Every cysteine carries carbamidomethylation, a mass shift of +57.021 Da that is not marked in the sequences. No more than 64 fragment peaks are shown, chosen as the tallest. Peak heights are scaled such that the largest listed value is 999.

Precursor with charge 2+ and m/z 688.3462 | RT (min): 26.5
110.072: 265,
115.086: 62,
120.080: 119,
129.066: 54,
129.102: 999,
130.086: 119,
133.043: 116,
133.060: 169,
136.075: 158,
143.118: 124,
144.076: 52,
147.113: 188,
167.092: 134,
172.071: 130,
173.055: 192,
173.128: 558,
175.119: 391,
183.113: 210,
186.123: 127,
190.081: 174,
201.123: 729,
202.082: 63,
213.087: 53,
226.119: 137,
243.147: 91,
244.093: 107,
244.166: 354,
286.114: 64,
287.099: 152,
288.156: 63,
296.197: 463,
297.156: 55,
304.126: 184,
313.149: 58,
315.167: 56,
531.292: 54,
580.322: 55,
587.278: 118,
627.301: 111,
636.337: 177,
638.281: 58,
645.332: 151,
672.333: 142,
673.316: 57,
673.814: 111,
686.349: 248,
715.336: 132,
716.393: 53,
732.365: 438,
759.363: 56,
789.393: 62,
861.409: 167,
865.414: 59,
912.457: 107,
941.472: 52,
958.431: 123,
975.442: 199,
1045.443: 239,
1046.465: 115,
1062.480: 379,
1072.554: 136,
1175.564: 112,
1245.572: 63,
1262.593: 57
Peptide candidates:
1. ISLSNESNKVNGN, 0.99
Modifications: none | Theoretical neutral mass: 1374.6739 Da | Explained intensity: 54% | Cleavages seen: 11 of 12 | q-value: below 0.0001 | From protein: Glycogen phosphorylase, liver form (PYGL, P06737) | Observed mass: 1374.678 Da | Order not fixed by the main ion series: K9-V10
Interpreted peaks:
| m/z | ion |
|---|---|
| 133.060 | y1 |
| 172.071 | y2-H2O |
| 173.055 | y2-NH3 |
| 173.128 | a2 |
| 183.113 | b2-H2O |
| 190.081 | y2 |
| 201.123 | b2 |
| 202.082 | internal-SN |
| 243.147 | internal-NK |
| 244.093 | internal-NE |
| 286.114 | y3-H2O |
| 287.099 | y3-NH3 |
| 288.156 | internal-SLS |
| 296.197 | b3-H2O |
| 297.156 | internal-LSN-H2O |
| 304.126 | y3 |
| 315.167 | internal-LSN |
| 531.292 | y5 |
| 627.301 | b6-NH3 |
| 645.332 | y6 |
| 715.336 | y7-NH3 |
| 732.365 | y7 |
| 861.409 | y8 |
| 958.431 | y9-NH3 |
| 975.442 | y9 |
| 1045.443 | y10-NH3 |
| 1062.480 | y10 |
| 1072.554 | b10 |
| 1175.564 | y11 |
| 1245.572 | y12-NH3 |
| 1262.593 | y12 |

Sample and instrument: Taxon: Homo sapiens. The study asks which proteins glioblastoma cells secrete under hypoxia in a PERK-dependent way. Conditioned serum-free media from LN308 cells were collected after 72 h under hypoxia or normoxia, with or without the PERK inhibitor GSK2606414, and analysed by label-free shotgun proteomics. The sample: strain: LN308 glioblastoma cell line; material: conditioned medium (secretome); medium: serum-free DMEM; extract: ethanol-precipitated proteins, tryptic digest. Proteins were cut into peptides with trypsin. Acquired on Q Exactive with HCD.